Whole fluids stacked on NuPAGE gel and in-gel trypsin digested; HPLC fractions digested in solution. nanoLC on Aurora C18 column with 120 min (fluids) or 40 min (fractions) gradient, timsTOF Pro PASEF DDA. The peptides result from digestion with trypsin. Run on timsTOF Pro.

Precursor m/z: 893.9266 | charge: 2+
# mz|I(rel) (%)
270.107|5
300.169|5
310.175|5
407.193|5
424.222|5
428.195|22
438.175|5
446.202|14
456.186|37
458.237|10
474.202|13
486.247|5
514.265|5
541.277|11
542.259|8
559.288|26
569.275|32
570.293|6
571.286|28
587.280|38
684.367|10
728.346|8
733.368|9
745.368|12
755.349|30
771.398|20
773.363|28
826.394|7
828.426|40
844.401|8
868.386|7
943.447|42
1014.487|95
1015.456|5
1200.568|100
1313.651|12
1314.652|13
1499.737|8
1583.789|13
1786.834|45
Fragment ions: b3-H2O = 270.107, internal-WL = 300.169, y2 = 310.175, y3-NH3 = 407.193, y3 = 424.222, a4 = 446.202, b4-H2O = 456.186, internal-GTWL = 458.237, b4 = 474.202, internal-WLW = 486.247, a5 = 559.288, b5-H2O = 569.275, y4 = 571.286, b5 = 587.280, y5 = 684.367, a6 = 745.368, b6-H2O = 755.349, y6 = 771.398, b6 = 773.363, b7-H2O = 826.394, y7 = 828.426, b7 = 844.401, y8 = 943.447, y9 = 1014.487, y10 = 1200.568, y11 = 1313.651, y11 13C = 1314.652, y12 = 1499.737, precursor = 1786.834
Suggested sequence: EGTWLWADGSIFNYK
Match confidence: confident
Alternatives: none found
Modifications: none | Theoretical neutral mass: 1785.8362 Da | Precursor mass error: +1.3 ppm | Share of listed intensity explained: 88% | Backbone bonds with an ion: 11 of 14